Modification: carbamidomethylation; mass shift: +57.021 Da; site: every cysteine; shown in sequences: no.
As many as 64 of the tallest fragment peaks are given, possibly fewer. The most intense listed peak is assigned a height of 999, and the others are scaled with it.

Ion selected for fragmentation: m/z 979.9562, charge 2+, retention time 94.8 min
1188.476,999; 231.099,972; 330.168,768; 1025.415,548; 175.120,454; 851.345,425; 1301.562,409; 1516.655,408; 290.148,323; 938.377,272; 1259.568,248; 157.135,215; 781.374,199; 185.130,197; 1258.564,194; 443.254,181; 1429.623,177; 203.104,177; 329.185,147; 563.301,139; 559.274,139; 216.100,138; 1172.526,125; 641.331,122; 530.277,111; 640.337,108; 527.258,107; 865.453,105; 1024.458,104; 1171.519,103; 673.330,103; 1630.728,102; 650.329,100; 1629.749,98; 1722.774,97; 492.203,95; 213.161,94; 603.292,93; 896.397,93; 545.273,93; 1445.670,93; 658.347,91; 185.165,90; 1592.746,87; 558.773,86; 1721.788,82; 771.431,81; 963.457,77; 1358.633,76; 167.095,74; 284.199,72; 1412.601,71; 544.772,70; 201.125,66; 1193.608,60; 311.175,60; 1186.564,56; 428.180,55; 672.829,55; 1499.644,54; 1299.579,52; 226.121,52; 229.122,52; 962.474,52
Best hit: TEVLSQIYSSPMMSDDR, probability 90%
Modifications: none | Chemical formula: C81H131N21O31S2 | Precursor error: +11.1 ppm | Bonds covered: 11 of 16 | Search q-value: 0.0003 | Taxon: Bombyx mori | Neutral mass: 1957.898 Da | Order not shown by the fragments: T1-E2, P11-D15
Annotation: y1+ at 175.120 | internal VL-CO at 185.165 | internal LS at 201.125 | a2+ at 203.104 | internal VL at 213.161 | internal SQ at 216.100 | internal EV at 229.122 | b2+ at 231.099 | y2+ at 290.148 | internal LSQ-H2O at 311.175 | internal LSQ at 329.185 | b3+ at 330.168 | b4+ at 443.254 | b6-H2O+ at 640.337 | b6+ at 658.347 | b7+ at 771.431 | y7+ at 851.345 | y8+ at 938.377 | y9+ at 1025.415 | y10+ at 1188.476 | y11+ at 1301.562 | y12-NH3+ at 1412.601 | y12+ at 1429.623 | y13+ at 1516.655 | y14+ at 1629.749

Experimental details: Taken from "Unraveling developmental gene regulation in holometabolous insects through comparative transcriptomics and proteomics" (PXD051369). Source organism: Bombyx mori. Developmental time course of the silkworm Bombyx mori covering egg, larval, pupal and adult stages, profiled by paired proteomics and 3' RNA-seq from the same whole-animal samples. Five pooled replicates per timepoint were measured by label-free single-shot proteomics to characterise stage-specific protein dynamics and compare them with transcripts and with Drosophila melanogaster. Recorded for this sample: material: whole animal; time: egg, freshly laid (white); stage: egg. The digest was prepared with trypsin. Recorded with HCD fragmentation (instrument: Orbitrap Exploris 480).